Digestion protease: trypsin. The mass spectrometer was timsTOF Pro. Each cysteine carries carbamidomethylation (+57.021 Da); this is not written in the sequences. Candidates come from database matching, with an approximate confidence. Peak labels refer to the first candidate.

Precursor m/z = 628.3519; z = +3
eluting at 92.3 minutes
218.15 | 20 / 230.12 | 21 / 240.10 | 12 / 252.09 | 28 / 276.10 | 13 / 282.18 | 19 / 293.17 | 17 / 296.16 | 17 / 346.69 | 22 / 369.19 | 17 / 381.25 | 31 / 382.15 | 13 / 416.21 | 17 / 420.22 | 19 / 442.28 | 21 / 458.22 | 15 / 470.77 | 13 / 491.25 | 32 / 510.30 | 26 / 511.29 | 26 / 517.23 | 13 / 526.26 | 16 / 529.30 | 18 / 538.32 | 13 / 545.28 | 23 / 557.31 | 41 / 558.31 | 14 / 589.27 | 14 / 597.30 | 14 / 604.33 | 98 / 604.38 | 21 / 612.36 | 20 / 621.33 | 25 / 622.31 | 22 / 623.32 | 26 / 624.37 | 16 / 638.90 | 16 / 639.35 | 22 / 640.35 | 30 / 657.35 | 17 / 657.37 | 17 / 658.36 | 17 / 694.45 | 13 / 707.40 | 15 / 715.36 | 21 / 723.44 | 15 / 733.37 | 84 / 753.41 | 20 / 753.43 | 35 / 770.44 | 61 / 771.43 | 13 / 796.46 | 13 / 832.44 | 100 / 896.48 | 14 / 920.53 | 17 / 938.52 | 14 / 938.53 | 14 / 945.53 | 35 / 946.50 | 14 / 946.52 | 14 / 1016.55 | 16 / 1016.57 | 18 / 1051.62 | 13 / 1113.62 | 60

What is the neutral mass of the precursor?
1882.034 Da, found by subtracting 1.00728 from the m/z and multiplying the difference by 3.

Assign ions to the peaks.
y2 (218.15), y4 (420.22), y5 (491.25), y6 (604.33), y7 (733.37), y8 (832.44), y9 (945.53), y10 (1016.55), y11 (1113.62), y11++ (557.31), b6 (657.35), b7 (770.44), b9 (938.53), b10 (1051.62), y7-H2O (715.36), b5-H2O (526.26), b6-H2O (639.35), b7-NH3 (753.41), b9-H2O (920.53), internal LPA (282.18), internal PAIV (381.25)

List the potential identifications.
  QLSQSLLPAIVELASDAK (prob. 99%)

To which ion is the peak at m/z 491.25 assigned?
The peak at m/z 491.25 is the ion y5, which here means the last 5 residues (ASDAK), charge 1+.

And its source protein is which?
Protein HGH1 homolog (EDS130_LOCUS12961, A0A814E6G1, Adineta ricciae), residues 401 to 418; it is shared, with other genes numbering 7.

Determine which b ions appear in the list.
b6, b7, b9 and b10.